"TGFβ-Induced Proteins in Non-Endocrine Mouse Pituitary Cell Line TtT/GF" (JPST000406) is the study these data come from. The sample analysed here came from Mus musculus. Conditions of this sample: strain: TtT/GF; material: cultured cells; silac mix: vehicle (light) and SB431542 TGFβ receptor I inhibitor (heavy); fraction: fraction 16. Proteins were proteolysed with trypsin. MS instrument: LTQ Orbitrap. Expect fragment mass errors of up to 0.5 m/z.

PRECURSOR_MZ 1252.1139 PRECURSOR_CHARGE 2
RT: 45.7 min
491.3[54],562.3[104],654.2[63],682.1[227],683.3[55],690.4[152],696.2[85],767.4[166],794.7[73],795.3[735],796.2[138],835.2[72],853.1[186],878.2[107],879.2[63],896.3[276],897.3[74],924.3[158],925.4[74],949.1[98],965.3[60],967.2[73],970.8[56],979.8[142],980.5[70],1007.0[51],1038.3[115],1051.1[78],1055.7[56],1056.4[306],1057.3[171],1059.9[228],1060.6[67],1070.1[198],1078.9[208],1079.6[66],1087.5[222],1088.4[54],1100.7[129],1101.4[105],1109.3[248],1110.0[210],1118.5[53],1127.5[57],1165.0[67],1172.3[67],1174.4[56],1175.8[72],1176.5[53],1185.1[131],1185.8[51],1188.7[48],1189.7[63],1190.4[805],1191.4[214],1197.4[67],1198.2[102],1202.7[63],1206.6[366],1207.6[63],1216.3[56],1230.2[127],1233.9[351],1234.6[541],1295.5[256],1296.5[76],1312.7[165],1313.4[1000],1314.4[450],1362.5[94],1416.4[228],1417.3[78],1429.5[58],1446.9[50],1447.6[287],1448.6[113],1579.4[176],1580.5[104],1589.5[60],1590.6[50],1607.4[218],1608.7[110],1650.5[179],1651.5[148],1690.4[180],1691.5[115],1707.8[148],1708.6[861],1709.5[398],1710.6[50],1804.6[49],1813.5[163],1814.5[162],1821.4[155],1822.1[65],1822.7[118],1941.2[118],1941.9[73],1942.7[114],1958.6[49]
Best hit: VGEVC(cam)HITC(cam)K(+6)PEYAYGAAGSPPK(+6)
Posterior probability: 0.99
Mods: carbamidomethylation on C5, carbamidomethylation on C9, a heavy SILAC label on K10 and a heavy SILAC label on K23
Elemental formula: C97[13C]12H167N29O34S2
Error: +2.3 ppm
Bonds covered: 16 of 22
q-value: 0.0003
Source protein: Peptidyl-prolyl cis-trans isomerase FKBP4 (Fkbp4, P30416)
Position in protein: 99-121
Protein's organism: Mus musculus
Measured neutral mass: 2502.213 Da
Stretches of unproven order: V1-E3, G16-A17, G19-S20, P21-K23
What each peak is:
491.3  y5
562.3  y6
654.2  a6
682.1  b6
683.3  b6 M+1
690.4  y8
767.4  a7
795.3  b7
796.2  b7 M+1
835.2  y9-H2O
853.1  y9
878.2  b8-H2O
879.2  b8-H2O M+1
896.3  b8
897.3  b8 M+1
924.3  y10
925.4  y10 M+1
979.8  y18(2+)
1038.3  b9-H2O
1056.4  b9
1057.3  b9 M+1
1059.9  y19(2+)
1078.9  b20(2+)
1087.5  y11
1088.4  y11 M+1
1109.3  y20(2+)
1172.3  b10-H2O
1190.4  b10
1191.4  b10 M+1
1216.3  y12
1295.5  y13-H2O
1313.4  y13
1314.4  y13 M+1
1416.4  b12
1417.3  b12 M+1
1429.5  y14-H2O
1447.6  y14
1448.6  y14 M+1
1579.4  b13
1580.5  b13 M+1
1589.5  y15-H2O
1607.4  y15
1650.5  b14
1651.5  b14 M+1
1708.6  y16
1709.5  y16 M+1
1804.6  y17-NH3
1813.5  b15
1814.5  b15 M+1